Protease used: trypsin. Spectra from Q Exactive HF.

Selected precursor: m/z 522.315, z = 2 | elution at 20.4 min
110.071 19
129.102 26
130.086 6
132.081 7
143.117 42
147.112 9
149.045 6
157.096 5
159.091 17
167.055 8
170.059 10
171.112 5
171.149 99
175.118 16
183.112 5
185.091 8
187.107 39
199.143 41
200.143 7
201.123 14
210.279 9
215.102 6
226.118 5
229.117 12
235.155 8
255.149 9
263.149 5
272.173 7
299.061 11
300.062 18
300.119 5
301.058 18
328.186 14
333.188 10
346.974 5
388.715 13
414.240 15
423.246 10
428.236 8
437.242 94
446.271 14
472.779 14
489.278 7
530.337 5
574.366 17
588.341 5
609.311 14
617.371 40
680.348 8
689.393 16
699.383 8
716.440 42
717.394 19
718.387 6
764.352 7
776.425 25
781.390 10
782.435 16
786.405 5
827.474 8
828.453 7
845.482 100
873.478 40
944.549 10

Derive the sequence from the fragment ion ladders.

For the precursor at m/z 522.315 in charge state 2+, the neutral mass is 1042.615 Da.

y ladder as read from the C-terminus, with water plus a proton (19.018) as the base:
y1 147.112: +128.094 = K
y? 530.337: +383.225 = a gap, not read here
y? 617.371: +87.034 = S
y? 716.440: +99.069 = V
y? 845.482: +129.042 = E
y? 944.549: +99.067 = V
From the last y ion to the whole peptide (MH+): 99.07 = V

Here is the b series, read from the N-terminus and starting from a proton (1.007):
b2 199.143: +198.136 = possibly V + V
b3 328.186: +129.043 = E

Combined: VVEVS[gap 383.225]K. These steps give only the mass of each gap.

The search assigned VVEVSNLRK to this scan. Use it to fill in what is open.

NLR accounts for the 383.225 gap (calc. 383.228).
The whole peptide comes to 1042.613 Da, against 1042.615 measured.

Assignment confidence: 0.99
Explained peaks: y7 845.482; a2 171.149; y6 716.440; b2 199.143; y5 617.371; y1-H2O 129.102; y7-H2O^2 414.240; b3 328.186; y8^2 472.779; y8 944.549; y7^2 423.246; y1 147.112; y7-H2O 827.474; y7-NH3 828.453; y1-NH3 130.086; y4 530.337
Looks chimeric with: GIPSDKISAR/2 at m/z 522.30, with b2 171.112; y1 175.118; y3 333.188; y4 446.271; y5 574.366; y6 689.393; y7 776.425; y8 873.478